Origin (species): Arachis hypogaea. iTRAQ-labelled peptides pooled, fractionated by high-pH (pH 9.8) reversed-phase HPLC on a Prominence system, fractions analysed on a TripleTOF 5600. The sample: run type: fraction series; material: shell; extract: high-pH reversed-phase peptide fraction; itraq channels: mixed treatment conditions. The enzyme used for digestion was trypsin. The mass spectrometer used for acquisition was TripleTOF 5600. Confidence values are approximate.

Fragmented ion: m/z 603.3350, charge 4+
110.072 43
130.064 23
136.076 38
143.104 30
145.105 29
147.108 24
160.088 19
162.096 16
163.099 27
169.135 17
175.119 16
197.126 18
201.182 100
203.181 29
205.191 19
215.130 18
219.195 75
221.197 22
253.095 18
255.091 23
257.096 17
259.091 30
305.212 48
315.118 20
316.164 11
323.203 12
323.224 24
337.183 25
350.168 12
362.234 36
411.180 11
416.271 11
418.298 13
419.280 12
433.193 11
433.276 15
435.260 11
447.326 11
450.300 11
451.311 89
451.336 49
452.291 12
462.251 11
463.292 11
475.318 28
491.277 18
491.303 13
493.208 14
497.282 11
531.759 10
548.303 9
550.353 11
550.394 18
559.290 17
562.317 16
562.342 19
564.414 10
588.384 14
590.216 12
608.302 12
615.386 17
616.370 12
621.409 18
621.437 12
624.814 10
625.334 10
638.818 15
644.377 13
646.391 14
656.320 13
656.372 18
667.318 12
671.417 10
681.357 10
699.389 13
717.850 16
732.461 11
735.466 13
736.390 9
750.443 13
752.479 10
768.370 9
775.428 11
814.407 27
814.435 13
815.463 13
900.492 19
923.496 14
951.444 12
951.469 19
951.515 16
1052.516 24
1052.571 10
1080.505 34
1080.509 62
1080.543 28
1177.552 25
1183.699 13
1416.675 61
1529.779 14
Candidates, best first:
1. (+304.21)-WAHDHEPVGTLLEAVK(+304.21) | 0.99
Monoisotopic mass: 2409.3266 Da
Precursor error: -6.5 ppm
Matched intensity: 27%
Backbone bonds with an ion: 11 of 15
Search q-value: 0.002
Fragment annotation:
mz,ion
451.311,y1 +K(+304.21)
621.409,y3 +AV
562.317,b2 +(+304.21)-WA
699.389,b3 +H
814.407,b4 +D
951.469,b5 +H
1080.509,b6 +E
1177.552,b7 +P
638.818,b8^2 +V
667.318,b9^2 +G
717.850,b10^2 +T
732.461,y4-H2O
951.515,y15-H2O^2
531.759,b6-H2O^2
1416.675,b10-H2O
1529.779,b11-H2O
463.292,a1
1052.516,a6
110.072,imm H
305.212,intact tag